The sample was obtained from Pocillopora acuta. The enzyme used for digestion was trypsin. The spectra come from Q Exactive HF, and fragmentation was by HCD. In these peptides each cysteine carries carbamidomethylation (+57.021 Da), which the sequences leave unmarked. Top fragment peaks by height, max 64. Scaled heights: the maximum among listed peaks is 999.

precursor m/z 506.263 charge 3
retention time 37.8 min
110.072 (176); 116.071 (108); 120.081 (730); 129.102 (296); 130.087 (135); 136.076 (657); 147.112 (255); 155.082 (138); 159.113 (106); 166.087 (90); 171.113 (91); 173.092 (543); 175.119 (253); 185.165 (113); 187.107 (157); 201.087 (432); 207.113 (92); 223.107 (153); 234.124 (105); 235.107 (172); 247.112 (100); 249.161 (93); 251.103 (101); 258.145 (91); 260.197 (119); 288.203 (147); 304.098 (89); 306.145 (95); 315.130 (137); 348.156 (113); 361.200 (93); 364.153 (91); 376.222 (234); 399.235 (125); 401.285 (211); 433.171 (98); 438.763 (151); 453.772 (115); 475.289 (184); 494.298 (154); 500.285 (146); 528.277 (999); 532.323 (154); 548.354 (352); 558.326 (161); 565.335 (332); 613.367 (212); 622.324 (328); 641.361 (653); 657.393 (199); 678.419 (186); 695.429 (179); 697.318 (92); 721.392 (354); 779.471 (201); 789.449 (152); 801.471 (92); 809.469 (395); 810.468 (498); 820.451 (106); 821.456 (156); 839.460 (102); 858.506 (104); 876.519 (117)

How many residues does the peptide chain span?
Peptide length = 13 residues.

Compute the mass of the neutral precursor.
1515.767 Da, which is the difference m/z − 1.00728 multiplied by 3.

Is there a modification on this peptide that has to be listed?
Yes (oxidation on M9).

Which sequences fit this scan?
VSYAEFVVM[+15.9949]VTQK (0.99)

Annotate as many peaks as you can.
120.081 (imm(F)) | 129.102 (y1-18) | 130.087 (y1-17) | 136.076 (imm(Y)) | 147.112 (y1) | 159.113 (a2) | 187.107 (b2) | 258.145 (y2-17) | 348.156 (int(AEF)) | 361.200 (y6^2+) | 364.153 (int(YAE)) | 376.222 (y3) | 475.289 (y4) | 558.326 (y5-64) | 622.324 (y5) | 657.393 (y6-64) | 697.318 (b6) | 721.392 (y6) | 820.451 (y7)
Likely interfering peptide: RIEELPTIAAYLK, 3+, precursor 506.30. Ions: 260.197 (y2) | 399.235 (b3) | 494.298 (y4) | 528.277 (b4) | 565.335 (y5) | 641.361 (b5) | 678.419 (y6) | 779.471 (y7) | 839.460 (b7) | 876.519 (y8)